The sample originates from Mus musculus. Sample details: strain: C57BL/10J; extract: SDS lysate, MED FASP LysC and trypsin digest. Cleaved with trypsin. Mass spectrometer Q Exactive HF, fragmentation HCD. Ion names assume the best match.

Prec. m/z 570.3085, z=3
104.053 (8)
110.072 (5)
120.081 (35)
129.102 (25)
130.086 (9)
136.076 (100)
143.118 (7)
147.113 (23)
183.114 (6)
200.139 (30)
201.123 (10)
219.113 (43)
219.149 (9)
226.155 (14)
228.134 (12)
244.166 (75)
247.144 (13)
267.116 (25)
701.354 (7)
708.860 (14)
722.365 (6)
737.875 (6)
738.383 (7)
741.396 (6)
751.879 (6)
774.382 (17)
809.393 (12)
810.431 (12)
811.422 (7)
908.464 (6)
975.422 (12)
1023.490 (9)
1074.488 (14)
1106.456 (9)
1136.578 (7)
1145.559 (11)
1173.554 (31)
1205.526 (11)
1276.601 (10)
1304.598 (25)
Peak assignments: 120.08 imm F, 200.14 a2, 129.10 y1-H2O, 147.11 y1, 809.39 y8, 228.13 b2, 130.09 y1-NH3, 1023.49 y10, 104.05 imm M, 1136.58 y11, 908.46 y9, 722.37 y7, 741.40 y14++
Peptide: NIVFVIDVSGSMSGRK
How sure: 90%
Modifications: none
Monoisotopic mass: 1707.8978 Da
Protein match: Inter-alpha-trypsin inhibitor heavy chain H3 (Itih3, Q61704)